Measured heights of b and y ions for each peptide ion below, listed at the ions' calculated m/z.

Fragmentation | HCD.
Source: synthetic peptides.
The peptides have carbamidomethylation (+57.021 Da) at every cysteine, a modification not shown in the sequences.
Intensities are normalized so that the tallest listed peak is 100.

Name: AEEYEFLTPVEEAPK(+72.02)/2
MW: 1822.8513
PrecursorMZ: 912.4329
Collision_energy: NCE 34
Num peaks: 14
201.087 95 b2
330.130 64 b3
493.193 11 b4
622.235 7 b5
645.309 19 y5
744.377 3 y6
769.304 4 b6
812.393 5 y13 2+
841.430 100 y7
942.478 72 y8
1055.562 42 y9
1202.630 46 y10
1331.673 23 y11
1494.736 10 y12

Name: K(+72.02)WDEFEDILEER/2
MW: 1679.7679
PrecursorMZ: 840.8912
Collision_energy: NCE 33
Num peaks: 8
175.119 100 y1
304.162 16 y2
387.203 20 b2
659.372 21 y5
774.399 15 y6
903.442 21 y7
1050.510 23 y8
1294.580 73 y10

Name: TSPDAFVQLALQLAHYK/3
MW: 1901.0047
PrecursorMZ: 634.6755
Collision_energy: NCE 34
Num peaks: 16
147.113 46 y1
189.087 59 b2
310.176 30 y2
436.753 9 y7 2+
447.235 57 y3
518.272 54 y4
631.356 55 y5
642.377 7 y11 2+
759.415 53 y6
808.943 15 y14 2+
857.470 9 y15 2+
872.499 94 y7
943.536 100 y8
1056.620 64 y9
1184.679 51 y10
1283.747 30 y11